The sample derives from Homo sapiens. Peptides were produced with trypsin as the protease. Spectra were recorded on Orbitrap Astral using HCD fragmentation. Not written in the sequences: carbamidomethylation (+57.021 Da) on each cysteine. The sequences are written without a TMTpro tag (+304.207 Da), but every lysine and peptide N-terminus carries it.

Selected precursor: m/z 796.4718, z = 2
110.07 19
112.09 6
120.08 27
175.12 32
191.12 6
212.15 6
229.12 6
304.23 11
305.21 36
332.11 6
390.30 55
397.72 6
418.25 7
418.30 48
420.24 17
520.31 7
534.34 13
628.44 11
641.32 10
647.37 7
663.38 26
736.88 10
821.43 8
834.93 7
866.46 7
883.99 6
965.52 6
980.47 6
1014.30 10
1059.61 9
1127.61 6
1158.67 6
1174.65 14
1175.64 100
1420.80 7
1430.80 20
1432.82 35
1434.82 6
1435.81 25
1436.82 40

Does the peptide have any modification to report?
No modifications to list.

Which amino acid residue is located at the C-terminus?
Arginine, symbol R.

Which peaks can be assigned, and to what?
390.30 [a(1)], 418.30 [b(1)], 305.21 [whole tag], 175.12 [y(1)], 120.08 [imm F], 663.38 [y(5)], 1174.65 [y(10)], 534.34 [y(4)], 628.44 [b(3)], 641.32 [internal PLVSDE], 418.25 [y(3)-NH3], 332.11 [internal SDE], 112.09 [imm R-NH3]

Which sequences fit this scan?
LPLVSDEVFIR
Confidence: 0.99

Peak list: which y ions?
y1, y4, y5 and y10.

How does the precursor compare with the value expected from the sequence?
The error is -1.0 ppm, given a calculated m/z of 796.4726.